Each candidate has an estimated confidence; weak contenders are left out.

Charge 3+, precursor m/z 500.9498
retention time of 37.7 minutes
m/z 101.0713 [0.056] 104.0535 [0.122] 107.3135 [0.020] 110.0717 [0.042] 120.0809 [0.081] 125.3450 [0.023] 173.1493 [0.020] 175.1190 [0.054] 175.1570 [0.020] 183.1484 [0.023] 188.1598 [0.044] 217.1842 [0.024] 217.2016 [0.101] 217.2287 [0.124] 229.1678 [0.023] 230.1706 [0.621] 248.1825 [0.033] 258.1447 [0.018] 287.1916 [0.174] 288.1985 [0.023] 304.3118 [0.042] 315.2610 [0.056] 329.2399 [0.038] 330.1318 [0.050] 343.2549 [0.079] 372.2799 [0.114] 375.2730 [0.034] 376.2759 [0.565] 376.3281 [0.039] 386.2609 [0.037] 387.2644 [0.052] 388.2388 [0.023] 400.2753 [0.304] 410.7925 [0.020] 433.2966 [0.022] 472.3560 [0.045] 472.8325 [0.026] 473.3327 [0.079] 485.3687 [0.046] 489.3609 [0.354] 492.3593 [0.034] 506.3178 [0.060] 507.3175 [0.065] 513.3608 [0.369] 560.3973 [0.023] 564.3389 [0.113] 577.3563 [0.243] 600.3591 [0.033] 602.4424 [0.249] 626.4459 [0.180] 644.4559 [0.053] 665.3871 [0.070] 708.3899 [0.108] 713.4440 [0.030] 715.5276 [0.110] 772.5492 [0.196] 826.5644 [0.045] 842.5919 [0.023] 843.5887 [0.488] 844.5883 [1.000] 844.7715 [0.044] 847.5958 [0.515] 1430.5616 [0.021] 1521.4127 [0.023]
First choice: [+229.1629]-LYAMQTGMK[+229.1629] (almost certain)
Modified residues: a TMT 6/10/11-plex tag on the N-terminus and a TMT 6/10/11-plex tag on K9
Monoisotopic mass: 1499.8246 Da
Mass error: +2.0 ppm
Bonds covered: 8 of 8
Organism: Rattus norvegicus
Order not fixed by the main ion series: none
Peaks accounted for: 376.2759: y1, 507.3175: y2, 564.3389: y3, 665.3871: y4, 343.2549: b1, 506.3178: b2, 577.3563: b3, 708.3899: b4, 315.2610: a1, 101.0713: immonium Q, 104.0535: immonium M, 230.1706: intact tag

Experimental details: In terms of species, the sample is from Rattus norvegicus. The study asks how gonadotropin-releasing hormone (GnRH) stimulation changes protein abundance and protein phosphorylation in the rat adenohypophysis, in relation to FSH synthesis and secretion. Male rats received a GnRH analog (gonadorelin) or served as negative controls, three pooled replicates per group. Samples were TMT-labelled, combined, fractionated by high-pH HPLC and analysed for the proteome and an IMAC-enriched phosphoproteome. The sample: material: adenohypophysis; multiplexed conditions: negative control and GnRH (gonadorelin) treated. Digestion protease: trypsin. Mass spectrometer Q Exactive HF, fragmentation HCD.